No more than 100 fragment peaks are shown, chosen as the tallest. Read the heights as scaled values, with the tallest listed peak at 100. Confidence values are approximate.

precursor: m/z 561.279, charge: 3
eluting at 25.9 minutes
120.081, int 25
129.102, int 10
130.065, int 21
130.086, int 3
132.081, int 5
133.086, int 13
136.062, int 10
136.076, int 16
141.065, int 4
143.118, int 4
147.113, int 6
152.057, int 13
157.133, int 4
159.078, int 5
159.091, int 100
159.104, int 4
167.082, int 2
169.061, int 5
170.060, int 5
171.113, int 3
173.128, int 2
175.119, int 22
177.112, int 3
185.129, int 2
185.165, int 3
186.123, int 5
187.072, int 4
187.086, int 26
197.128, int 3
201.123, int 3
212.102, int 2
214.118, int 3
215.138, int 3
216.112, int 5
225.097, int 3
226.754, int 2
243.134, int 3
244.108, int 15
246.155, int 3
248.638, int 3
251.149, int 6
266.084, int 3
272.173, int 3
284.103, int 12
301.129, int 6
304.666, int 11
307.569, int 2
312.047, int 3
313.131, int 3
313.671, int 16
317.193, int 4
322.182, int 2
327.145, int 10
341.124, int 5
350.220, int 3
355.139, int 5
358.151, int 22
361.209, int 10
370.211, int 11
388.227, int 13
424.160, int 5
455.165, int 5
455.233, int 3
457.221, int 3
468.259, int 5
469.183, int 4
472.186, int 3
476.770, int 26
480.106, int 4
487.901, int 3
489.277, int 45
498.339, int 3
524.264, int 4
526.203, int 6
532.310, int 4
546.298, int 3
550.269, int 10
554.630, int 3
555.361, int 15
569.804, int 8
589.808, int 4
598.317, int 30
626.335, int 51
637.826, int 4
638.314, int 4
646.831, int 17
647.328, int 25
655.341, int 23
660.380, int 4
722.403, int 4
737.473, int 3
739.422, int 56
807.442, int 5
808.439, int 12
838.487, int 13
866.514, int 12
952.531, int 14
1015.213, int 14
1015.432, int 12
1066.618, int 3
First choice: EGWNGWNVLHTAAAR - 0.99
Modified residues: none
Explained intensity: 61%
Bonds covered: 13 of 14
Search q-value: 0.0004
Protein: NADH-quinone oxidoreductase (nuoG, A0A0H3C8S6)
Protein positions: 473-487
Species: Caulobacter vibrioides
Precursor neutral mass: 1680.815 Da
Stretches of unproven order: E1-G2
Assignments:
159.091 W immonium
739.422 y7
626.335 y6
489.277 y5
598.317 y11++
476.770 y9++
647.328 y12-NH3++ M+1
655.341 y12++
175.119 y1
358.151 int(GWN)
646.831 y12-NH3++
313.671 y6++
244.108 int(GW)
952.531 y9
388.227 y4
838.487 y8
370.211 y7++
304.666 y6-H2O++
361.209 y7-H2O++
569.804 y10++
526.203 b5-H2O
251.149 int(LH)
301.129 int(WN)
468.259 y9-NH3++
355.139 b3-H2O
159.078 a2
169.061 b2-H2O
186.123 int(NV-CO)
216.112 int(GW-CO)
187.072 b2
589.808 y11-NH3++
317.193 y3
469.183 b4-H2O
214.118 int(NV)
246.155 y2
457.221 int(GWNV)
350.220 int(VLH)

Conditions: Sample: Caulobacter vibrioides NA1000. Cells lysed by pressure disruption, TCA/acetone protein precipitation, Lys-C/trypsin digestion, SCX fractionation, Fe-IMAC phosphopeptide enrichment; nano-LC C18 reversed phase, Q Exactive data-dependent MS/MS, positive mode. Sample conditions: strain: NA1000; material: cells; genotype: wild type; time: exponential phase; medium: PYE; extract: SCX fraction, IMAC phosphopeptide enrichment. The protein sample was treated with trypsin for digestion. MS/MS on Q Exactive, fragmentation by HCD.